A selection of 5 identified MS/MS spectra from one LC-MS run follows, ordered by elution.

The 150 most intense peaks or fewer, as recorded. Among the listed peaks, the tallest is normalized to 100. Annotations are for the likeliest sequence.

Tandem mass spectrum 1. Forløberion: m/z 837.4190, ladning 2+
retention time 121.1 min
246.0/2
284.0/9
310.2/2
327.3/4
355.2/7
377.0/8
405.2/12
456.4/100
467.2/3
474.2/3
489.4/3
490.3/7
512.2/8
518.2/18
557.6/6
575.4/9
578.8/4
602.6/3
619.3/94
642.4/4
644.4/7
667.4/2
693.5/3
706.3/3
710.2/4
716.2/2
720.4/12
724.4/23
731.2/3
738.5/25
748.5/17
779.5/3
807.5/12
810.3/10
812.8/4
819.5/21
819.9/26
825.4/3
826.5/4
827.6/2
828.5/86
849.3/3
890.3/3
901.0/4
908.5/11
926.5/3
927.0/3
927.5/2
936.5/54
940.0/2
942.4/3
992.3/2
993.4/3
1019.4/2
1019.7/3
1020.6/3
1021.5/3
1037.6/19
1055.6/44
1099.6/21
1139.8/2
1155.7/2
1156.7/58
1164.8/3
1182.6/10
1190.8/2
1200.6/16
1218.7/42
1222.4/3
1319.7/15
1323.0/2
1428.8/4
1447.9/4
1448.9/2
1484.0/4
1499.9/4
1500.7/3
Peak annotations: a4 327.3 | b4 355.2 | y4 456.4 | a5 490.3 | b5 518.2 | b6 575.4 | y10^2+ 578.8 | y5 619.3 | b7-H2O 720.4 | y13^2+ 724.4 | b7 738.5 | y6 748.5 | b8-H2O 807.5 | b8 825.4 | precursor-H2O^2+ 828.5 | b9-H2O 908.5 | b9 926.5 | y8 936.5 | b10-H2O 1037.6 | b10 1055.6 | y9 1099.6 | y10 1156.7 | b11-H2O 1200.6 | b11 1218.7 | y11 1319.7 | b13 1428.8 | y13 1447.9 | y13 M+1 1448.9 | b14 1499.9 | b14 M+1 1500.7
Ranking:
1) ILGAYGYSTEYPIAR	0.99
Modifications: none
Molecular formula: C78H116N18O23
Matched intensity: 76%
Bonds covered: 11 of 14
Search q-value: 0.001

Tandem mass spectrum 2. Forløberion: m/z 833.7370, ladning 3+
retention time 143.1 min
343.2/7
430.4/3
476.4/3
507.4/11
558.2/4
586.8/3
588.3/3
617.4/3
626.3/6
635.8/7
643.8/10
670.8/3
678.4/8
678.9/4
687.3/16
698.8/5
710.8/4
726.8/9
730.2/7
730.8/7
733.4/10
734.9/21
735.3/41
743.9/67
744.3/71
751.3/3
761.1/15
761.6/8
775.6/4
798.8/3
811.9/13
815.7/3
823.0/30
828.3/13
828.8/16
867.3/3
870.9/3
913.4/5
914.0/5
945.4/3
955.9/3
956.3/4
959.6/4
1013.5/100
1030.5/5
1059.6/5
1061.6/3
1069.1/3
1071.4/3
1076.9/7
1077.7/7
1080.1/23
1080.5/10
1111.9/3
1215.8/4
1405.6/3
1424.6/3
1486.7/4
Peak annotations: b4 476.4 | y8^2+ 507.4 | y4 588.3 | b11^2+ 643.8 | b12-H2O^2+ 678.4 | b12^2+ or b18^3+ 687.3 | y12^2+ 733.4 | b13-H2O^2+ 734.9 | b13^2+ 744.3 | y19^3+ 761.1 | y14^2+ 811.9 | y16^2+ 955.9 | y8 1013.5 | b13 1486.7
Ranking:
1) AFKEIC(cam)EGVHDSIPEQAFYMK	0.99
Modifications: carbamidomethylation on C6
Molecular formula: C112H167N27O34S2
Matched intensity: 44%
Bonds covered: 8 of 20
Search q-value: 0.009

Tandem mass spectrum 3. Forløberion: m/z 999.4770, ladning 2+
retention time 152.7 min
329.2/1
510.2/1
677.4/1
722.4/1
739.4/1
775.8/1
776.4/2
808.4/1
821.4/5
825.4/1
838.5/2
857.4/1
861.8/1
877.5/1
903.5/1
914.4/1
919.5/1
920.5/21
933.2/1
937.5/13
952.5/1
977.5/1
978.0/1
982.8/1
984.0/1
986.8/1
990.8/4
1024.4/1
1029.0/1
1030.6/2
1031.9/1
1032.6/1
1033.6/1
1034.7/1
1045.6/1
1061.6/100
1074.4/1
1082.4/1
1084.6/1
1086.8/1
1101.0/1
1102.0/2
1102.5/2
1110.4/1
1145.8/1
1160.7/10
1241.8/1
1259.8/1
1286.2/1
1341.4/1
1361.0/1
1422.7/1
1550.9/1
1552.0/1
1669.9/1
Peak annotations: y6 776.4 | b7-NH3 821.4 | b7 838.5 | b8-NH3 920.5 | b8 937.5 | precursor-H2O^2+ 990.8 | y9 1061.6 | y10 1160.7
Ranking:
1) IGNYQYVVPSTWNFGPR	0.90
Modifications: none
Molecular formula: C94H132N24O25
Matched intensity: 79%
Bonds covered: 3 of 16
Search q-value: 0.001

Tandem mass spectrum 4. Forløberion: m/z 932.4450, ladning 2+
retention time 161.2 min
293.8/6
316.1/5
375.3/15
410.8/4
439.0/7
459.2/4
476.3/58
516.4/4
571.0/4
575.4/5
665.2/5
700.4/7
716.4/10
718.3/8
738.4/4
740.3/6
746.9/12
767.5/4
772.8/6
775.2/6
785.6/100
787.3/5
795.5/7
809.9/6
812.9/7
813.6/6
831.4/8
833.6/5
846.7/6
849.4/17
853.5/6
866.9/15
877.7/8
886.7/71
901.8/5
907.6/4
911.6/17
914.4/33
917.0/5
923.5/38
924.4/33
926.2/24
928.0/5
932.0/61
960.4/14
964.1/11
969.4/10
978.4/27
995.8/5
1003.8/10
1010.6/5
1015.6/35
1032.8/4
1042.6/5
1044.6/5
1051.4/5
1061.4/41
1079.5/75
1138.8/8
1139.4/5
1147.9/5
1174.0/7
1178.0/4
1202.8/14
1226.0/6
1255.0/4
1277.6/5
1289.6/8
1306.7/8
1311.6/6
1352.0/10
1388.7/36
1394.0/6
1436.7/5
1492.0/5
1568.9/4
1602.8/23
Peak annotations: b2 316.1 | y3 375.3 | y4-NH3 459.2 | y4 476.3 | y5 575.4 | b5-H2O 700.4 | b5 718.3 | y7-H2O 767.5 | y7 785.6 | b6-H2O 831.4 | b6 849.4 | y8 886.7 | precursor-H2O^2+ 923.5 | b7-H2O 960.4 | b7 978.4 | y9 1015.6 | b8-H2O 1061.4 | b8 1079.5 | b10 1289.6 | y11 1306.7 | b11 1388.7 | b13 1602.8
Ranking:
1) EWIEC(cam)METPLVTISR	0.99
Modifications: carbamidomethylation on C5
Molecular formula: C81H130N20O26S2
Matched intensity: 56%
Bonds covered: 10 of 14
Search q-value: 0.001

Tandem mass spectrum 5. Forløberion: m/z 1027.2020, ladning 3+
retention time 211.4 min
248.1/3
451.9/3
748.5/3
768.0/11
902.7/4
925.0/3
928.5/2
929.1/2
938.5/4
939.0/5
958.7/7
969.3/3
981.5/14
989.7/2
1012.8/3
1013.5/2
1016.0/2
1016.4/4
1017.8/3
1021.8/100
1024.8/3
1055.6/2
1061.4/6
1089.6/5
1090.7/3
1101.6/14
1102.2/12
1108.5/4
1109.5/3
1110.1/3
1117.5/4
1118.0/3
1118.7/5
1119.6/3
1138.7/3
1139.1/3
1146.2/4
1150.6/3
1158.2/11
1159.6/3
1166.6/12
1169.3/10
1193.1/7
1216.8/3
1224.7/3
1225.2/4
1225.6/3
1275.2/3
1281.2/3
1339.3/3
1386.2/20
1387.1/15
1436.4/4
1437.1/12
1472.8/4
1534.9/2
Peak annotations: y8^2+ 451.9 | b7 748.5 | y14^2+ 768.0 | y8 902.7 | b17^2+ 939.0 | y18^2+ 981.5 | b9 989.7 | b20^2+ 1089.6 | b10-NH3 1101.6 | b10 1118.7 | b10 M+1 1119.6 | b21^2+ 1146.2 | y21^2+ 1166.6 | y26^2+ 1436.4 | y14 1534.9
Ranking:
1) HATPLLDQLESGPWPSFVSDLKQEAASR	0.90
Modifications: none
Molecular formula: C137H211N37O44
Matched intensity: 24%
Bonds covered: 8 of 27
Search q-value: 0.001

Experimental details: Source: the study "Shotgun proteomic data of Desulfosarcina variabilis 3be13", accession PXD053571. The biological material was derived from Desulfosarcina variabilis str. Montpellier. Sample conditions: strain: 3be13; material: cell pellet. Digestion of the proteins employed trypsin. The data come from Bruker Daltonics amaZon series. Fragment m/z values are accurate only to about 0.5.